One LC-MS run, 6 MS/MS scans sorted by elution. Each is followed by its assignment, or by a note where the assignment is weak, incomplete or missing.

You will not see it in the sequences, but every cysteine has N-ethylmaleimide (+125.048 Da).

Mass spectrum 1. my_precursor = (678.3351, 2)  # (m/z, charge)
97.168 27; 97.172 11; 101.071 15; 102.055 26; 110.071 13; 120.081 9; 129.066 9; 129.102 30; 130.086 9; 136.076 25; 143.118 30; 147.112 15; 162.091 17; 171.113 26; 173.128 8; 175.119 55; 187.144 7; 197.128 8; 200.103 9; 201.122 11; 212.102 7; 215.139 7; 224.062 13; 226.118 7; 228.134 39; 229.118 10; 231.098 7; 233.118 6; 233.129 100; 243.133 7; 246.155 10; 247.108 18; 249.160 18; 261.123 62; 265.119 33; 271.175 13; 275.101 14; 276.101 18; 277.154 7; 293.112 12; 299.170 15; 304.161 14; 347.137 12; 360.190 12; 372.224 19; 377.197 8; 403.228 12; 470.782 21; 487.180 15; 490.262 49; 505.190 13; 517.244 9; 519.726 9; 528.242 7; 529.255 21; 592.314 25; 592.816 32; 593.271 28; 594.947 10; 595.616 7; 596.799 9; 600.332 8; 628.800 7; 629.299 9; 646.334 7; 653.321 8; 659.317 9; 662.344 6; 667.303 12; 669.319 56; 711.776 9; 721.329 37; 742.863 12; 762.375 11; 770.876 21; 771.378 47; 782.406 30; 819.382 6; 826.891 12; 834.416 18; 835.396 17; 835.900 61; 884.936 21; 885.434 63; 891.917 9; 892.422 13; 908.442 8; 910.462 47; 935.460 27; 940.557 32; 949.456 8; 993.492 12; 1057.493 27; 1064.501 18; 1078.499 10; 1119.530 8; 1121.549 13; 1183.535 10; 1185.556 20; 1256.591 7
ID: VAGAM[+31.9898]QLYSVER (confidence 0.85)
Modifications: dioxidation on M5; Elemental formula: C57H94N16O20S; Precursor mass error: +0.4 ppm; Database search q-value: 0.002; Residues the ladder does not order: M5-L7
Fragment assignments:
- imm Q, 101.071
- imm E, 102.055
- imm Y, 136.076
- a2, 143.118
- b2, 171.113
- y1, 175.119
- int. AGA, 200.103
- b3, 228.134
- a4, 271.175
- b4, 299.170
- y2, 304.161
- y3, 403.228
- y4, 490.262
- y8 2+, 529.255
- y10 2+, 593.271
- y11 2+, 628.800
- y11 2+ iso1, 629.299
- y5, 653.321
- precursor-H2O 2+, 669.319
- y8, 1057.493
- y10, 1185.556
- y11, 1256.591

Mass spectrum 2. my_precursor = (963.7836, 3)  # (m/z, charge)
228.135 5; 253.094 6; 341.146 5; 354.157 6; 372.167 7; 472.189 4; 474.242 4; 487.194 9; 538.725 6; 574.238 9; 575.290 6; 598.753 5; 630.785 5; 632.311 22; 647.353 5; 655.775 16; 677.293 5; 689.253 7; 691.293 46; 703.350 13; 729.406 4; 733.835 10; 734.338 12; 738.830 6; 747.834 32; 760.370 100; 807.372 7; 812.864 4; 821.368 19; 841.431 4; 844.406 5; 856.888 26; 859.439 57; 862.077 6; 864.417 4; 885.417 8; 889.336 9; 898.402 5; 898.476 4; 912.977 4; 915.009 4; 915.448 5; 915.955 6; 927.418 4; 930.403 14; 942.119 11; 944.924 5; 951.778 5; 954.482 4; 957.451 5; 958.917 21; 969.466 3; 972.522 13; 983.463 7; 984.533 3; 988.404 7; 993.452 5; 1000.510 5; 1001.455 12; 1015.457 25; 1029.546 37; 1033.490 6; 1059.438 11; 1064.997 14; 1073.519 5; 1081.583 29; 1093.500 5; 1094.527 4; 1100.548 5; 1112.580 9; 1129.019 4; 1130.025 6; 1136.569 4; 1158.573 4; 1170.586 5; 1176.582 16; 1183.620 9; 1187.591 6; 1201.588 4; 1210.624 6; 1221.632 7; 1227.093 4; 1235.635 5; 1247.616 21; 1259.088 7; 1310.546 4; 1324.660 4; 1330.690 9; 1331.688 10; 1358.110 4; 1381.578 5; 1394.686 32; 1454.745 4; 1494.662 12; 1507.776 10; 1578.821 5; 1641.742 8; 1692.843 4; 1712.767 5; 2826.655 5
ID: FSHDSDAEVAHNAIFAM[+15.9949]GLVGAGTNNAR isolated at M+1 (confidence 0.99)
Modifications: oxidation on M17; Elemental formula: C122H186N38O42S; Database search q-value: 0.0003; Residues the ladder does not order: F1-S2, S5-D6, A7-E8, N25-R28
Fragment assignments:
- int. VGA, 228.135
- int. HD, 253.094
- b3-H2O, 354.157
- b3, 372.167
- y4, 474.242
- b4, 487.194
- y5, 575.290
- b11 2+, 598.753
- y6, 632.311
- b12 2+, 655.775
- b6, 689.253
- b13 2+, 691.293
- y7, 703.350
- b14-H2O 2+, 738.830
- b14 2+, 747.834
- y8, 760.370
- b15 2+, 821.368
- y9-H2O, 841.431
- b16 2+, 856.888
- y9, 859.439
- y26 3+, 885.417
- b8, 889.336
- b17 2+, 930.403
- precursor-CH4SO 3+, 942.119
- precursor-H2O 3+, 957.451
- b18 2+, 958.917
- y10, 972.522
- b9, 988.404
- y20 2+, 1000.510
- b19 2+, 1015.457
- y11, 1029.546
- b10, 1059.438
- b20 2+, 1064.997
- b21 2+, 1093.500
- y22 2+, 1100.548
- y12-CH4SO, 1112.580
- b22 2+, 1129.019
- y12-H2O, 1158.573
- y12, 1176.582
- y13-CH4SO, 1183.620
- y24 2+, 1201.588
- y25-CH4SO 2+, 1227.093
- y13, 1247.616
- y25 2+, 1259.088
- b12, 1310.546
- y14-CH4SO, 1330.690
- y14-CH4SO iso1, 1331.688
- b13, 1381.578
- y14, 1394.686
- b14, 1494.662
- y15, 1507.776
- b15, 1641.742
- y17, 1692.843
- b16, 1712.767

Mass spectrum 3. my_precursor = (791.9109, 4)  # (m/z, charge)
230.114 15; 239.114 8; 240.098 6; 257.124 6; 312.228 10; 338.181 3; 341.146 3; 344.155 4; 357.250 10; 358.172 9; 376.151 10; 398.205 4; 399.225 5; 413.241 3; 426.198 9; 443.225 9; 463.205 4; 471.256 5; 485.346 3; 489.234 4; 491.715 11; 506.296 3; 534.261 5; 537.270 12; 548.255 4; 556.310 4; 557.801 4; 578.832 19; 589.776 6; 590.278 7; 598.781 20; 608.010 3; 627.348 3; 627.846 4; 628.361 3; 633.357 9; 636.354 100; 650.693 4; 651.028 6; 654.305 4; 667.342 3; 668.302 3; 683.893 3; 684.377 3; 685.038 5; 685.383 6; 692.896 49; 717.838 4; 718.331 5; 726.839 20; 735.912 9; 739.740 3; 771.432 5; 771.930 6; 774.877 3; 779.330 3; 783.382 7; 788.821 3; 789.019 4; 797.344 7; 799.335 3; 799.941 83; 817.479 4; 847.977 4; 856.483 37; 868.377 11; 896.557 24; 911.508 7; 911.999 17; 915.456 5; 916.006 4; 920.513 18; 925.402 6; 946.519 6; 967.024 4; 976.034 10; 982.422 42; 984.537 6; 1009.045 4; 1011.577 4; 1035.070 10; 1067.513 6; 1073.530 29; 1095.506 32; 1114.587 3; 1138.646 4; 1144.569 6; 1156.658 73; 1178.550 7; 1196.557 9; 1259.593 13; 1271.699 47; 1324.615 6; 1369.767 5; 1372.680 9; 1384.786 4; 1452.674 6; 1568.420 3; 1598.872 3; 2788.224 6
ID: THVQDSEAGGITQQIGATNVPIEAIKEQTK isolated at M+1 (confidence 0.99)
Modifications: none; Elemental formula: C134H223N39O49; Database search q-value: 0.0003; Residues the ladder does not order: T1-H2, Q4-S6, P21-I22, A24-I25, K26-K30
Fragment assignments:
- int. TQ, 230.114
- b2, 239.114
- int. QQ, 257.124
- b3, 338.181
- int. GATN, 344.155
- int. TQQ, 358.172
- b9 2+, 463.205
- int. ITQQ, 471.256
- b10 2+, 491.715
- b11 2+, 548.255
- y10 2+, 578.832
- b12-H2O 2+, 589.776
- b12-H2O 2+ iso1, 590.278
- b12 2+, 598.781
- y11 2+, 628.361
- y5, 633.357
- b6, 668.302
- y12 2+, 685.383
- b14-H2O 2+, 717.838
- b14-NH3 2+, 718.331
- b14 2+, 726.839
- y13 2+, 735.912
- y14 2+, 771.432
- y14 2+ iso1, 771.930
- b7-H2O, 779.330
- b15 2+, 783.382
- b7, 797.344
- y15 2+, 799.941
- y7, 817.479
- y16-NH3 2+, 847.977
- y16 2+, 856.483
- b8, 868.377
- y17-H2O 2+, 911.508
- y17-NH3 2+, 911.999
- y17 2+, 920.513
- b9, 925.402
- y8, 946.519
- y18-NH3 2+, 976.034
- b10, 982.422
- y18 2+, 984.537
- y19 2+, 1035.070
- a11, 1067.513
- b11, 1095.506
- y10-H2O, 1138.646
- y10, 1156.658
- b12-H2O, 1178.550
- b12, 1196.557
- b13, 1324.615
- y12, 1369.767
- b14, 1452.674
- y15, 1598.872

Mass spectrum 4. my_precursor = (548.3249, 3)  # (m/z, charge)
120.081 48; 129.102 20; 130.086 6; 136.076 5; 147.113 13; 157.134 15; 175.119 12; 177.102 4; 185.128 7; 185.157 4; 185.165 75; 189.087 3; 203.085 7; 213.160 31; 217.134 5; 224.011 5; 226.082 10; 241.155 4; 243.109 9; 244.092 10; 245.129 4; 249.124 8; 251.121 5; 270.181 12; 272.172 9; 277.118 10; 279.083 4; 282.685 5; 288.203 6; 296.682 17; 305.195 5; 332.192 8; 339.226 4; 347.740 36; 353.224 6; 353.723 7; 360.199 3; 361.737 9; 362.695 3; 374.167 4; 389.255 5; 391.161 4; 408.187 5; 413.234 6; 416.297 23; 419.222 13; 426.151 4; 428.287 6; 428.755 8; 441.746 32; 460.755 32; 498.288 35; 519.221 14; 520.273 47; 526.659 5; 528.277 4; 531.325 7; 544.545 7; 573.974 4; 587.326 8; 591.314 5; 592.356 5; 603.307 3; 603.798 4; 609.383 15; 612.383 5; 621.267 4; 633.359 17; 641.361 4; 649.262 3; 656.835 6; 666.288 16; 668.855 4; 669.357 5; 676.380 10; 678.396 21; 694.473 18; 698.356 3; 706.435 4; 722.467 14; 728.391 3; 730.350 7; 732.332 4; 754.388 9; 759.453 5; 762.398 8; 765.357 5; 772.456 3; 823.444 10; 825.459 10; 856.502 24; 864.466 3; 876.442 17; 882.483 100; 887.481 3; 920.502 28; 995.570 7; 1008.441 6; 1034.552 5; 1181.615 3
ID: KRIPNIPFQM[+15.9949]LLR isolated at M+1 (confidence 0.99)
Modifications: oxidation on M10; Elemental formula: C75H128N22O17S; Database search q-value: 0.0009; Residues the ladder does not order: K1-N5, Q9-L11
Fragment assignments:
- imm F, 120.081
- y1, 175.119
- y2, 288.203
- b5-NH3 2+, 296.682
- b5 2+, 305.195
- b6-NH3 2+, 353.224
- b6-NH3 2+ iso1, 353.723
- b6 2+, 361.737
- y7-CH4SO 2+, 428.755
- y7 2+, 460.755
- precursor-CH4SO 3+, 526.659
- b5-NH3, 592.356
- b5, 609.383
- y5-CH4SO, 612.383
- y5, 676.380
- a6, 694.473
- b6, 722.467
- y6-CH4SO, 759.453
- y6, 823.444
- y7-CH4SO, 856.502
- y7, 920.502

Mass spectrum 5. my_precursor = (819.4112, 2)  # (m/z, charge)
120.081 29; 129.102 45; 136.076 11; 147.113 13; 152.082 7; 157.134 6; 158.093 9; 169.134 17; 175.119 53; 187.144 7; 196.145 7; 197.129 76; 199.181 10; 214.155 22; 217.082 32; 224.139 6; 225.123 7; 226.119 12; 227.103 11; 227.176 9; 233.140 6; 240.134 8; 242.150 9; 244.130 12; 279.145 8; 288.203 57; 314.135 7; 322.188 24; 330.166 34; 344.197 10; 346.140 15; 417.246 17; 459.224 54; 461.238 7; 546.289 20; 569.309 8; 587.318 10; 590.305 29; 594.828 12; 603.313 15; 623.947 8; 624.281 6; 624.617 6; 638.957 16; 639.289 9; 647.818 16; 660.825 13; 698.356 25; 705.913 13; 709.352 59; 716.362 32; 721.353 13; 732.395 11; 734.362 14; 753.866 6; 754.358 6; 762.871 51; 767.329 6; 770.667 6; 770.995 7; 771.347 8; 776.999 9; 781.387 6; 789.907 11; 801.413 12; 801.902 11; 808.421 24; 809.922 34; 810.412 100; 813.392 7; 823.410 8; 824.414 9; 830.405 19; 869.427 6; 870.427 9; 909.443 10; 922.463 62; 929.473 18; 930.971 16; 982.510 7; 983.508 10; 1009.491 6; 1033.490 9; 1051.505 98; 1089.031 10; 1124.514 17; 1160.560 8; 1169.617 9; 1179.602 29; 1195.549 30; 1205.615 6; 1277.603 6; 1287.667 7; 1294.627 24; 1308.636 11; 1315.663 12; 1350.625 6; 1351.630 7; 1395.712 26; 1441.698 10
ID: [+26.0157]-LGFDKENVYEELR (confidence 0.80)
Fragment assignments:
- imm F, 120.081
- imm Y, 136.076
- y1-NH3, 158.093
- a2, 169.134
- y1, 175.119
- b2, 197.129
- int. DK, 244.130
- y2, 288.203
- b3, 344.197
- y3, 417.246
- b4, 459.224
- y4, 546.289
- b5-H2O, 569.309
- b5, 587.318
- y9 2+, 590.305
- y10 2+, 647.818
- b6-H2O, 698.356
- y5, 709.352
- b6, 716.362
- y11 2+, 721.353
- y6, 808.421
- precursor-H2O 2+, 810.412
- b7, 830.405
- y7, 922.463
- b8, 929.473
- y8-H2O, 1033.490
- y8, 1051.505
- y9, 1179.602
- y10-NH3, 1277.603
- y10, 1294.627
- b11, 1350.625
- b11 iso1, 1351.630
- y11, 1441.698

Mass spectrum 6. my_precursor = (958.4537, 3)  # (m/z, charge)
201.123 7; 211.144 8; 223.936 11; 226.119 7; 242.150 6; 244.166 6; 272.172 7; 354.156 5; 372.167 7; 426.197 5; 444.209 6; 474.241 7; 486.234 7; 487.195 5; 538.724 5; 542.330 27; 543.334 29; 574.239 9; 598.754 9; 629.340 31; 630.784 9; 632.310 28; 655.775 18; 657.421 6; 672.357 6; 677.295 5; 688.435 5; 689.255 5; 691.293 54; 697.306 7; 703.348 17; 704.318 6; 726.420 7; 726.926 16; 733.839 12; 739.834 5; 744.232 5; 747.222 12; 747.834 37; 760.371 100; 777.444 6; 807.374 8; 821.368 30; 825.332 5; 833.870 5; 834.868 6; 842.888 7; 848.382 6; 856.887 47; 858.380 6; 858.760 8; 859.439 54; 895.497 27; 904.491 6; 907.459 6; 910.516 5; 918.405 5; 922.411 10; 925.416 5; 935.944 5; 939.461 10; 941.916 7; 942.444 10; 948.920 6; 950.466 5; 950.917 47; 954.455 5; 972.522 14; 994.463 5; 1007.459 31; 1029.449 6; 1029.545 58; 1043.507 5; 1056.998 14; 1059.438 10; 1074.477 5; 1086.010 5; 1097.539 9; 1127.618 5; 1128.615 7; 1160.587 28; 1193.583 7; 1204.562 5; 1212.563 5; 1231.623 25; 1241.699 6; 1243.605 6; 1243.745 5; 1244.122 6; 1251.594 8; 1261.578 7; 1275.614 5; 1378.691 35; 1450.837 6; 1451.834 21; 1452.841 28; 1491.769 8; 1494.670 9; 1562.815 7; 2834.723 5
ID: FSHDSDAEVAHNAIFAMGLVGAGTNNAR isolated at M+1 (confidence 0.99)
Modifications: none; Elemental formula: C122H186N38O41S; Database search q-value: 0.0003; Residues the ladder does not order: F1-H3, S5-D6, A7-A10, G23-T24, N25-R28
Fragment assignments:
- b3-H2O, 354.156
- b3, 372.167
- y4, 474.241
- b4, 487.195
- b11 2+, 598.754
- y6, 632.310
- b12 2+, 655.775
- b6, 689.255
- b13 2+, 691.293
- y7, 703.348
- b14 2+, 747.834
- y8, 760.371
- b15 2+, 821.368
- b16-NH3 2+, 848.382
- b16 2+, 856.887
- y9, 859.439
- y18 2+, 907.459
- b17 2+, 922.411
- b18-H2O 2+, 941.916
- b18 2+, 950.917
- y10, 972.522
- b19 2+, 1007.459
- y11, 1029.545
- b20 2+, 1056.998
- b10, 1059.438
- y12, 1160.587
- y24 2+, 1193.583
- y13, 1231.623
- y14, 1378.691
- y15, 1491.769
- b14, 1494.670
- y16, 1562.815

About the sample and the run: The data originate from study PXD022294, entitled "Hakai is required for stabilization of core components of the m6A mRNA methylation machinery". Source organism: Drosophila melanogaster. Conditions of this sample: strain: S2R+; material: cells; genotype: control knockdown (lacZ dsRNA). Digestion of the proteins employed trypsin. Acquisition: HCD on Q Exactive Plus.